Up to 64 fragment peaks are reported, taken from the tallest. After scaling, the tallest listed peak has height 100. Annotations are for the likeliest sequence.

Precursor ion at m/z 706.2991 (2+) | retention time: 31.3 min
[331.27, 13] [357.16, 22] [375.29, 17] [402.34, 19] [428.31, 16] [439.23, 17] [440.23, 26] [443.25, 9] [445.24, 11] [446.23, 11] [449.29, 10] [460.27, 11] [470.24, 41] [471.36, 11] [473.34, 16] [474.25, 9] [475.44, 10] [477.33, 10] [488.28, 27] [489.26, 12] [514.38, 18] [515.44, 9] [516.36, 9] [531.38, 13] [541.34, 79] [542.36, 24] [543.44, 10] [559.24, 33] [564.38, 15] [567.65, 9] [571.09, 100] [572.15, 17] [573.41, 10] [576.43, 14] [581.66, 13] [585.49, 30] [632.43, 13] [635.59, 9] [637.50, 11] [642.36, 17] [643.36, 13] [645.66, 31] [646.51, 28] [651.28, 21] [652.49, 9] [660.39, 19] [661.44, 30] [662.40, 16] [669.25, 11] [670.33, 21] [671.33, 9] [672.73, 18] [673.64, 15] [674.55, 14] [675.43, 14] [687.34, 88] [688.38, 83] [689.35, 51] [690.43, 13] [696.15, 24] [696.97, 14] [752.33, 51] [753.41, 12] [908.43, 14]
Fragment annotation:
y3	449.29
y4	564.38
y10++	585.49
b6-H2O	642.36
y5	651.28
b6	660.39
y6	752.33
y6 M+1	753.41
y8	908.43
Possible identities:
* LESC[+71.0371]GVTSDNC[+57.0215]R [90%]
Modified residues: propionamide on C4 and carbamidomethylation on C11 | Molecular formula: C53H90N18O23S2 | Calculated monoisotopic mass: 1410.5868 Da | Intensity explained: 14% | Bond coverage: 6 of 11 | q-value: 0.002 | Protein: Ribonuclease inhibitor (RNH1, P13489) | Measured neutral mass: 1410.584 Da | Order not fixed by the main ion series: L1-E2, S3-C4, G5-V6, N10-R12

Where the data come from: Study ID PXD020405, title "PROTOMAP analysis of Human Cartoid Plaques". The sample was taken from Homo sapiens. Sample conditions: material: carotid atherosclerotic plaque tissue; clinical group: carotid atherosclerosis; method: SDS-PAGE in-gel tryptic digest, label-free LC-MS/MS; fraction: gel band 11. The protease used was trypsin. The fragmentation method was CID. MS2 resolution: low (0.5 m/z tolerance).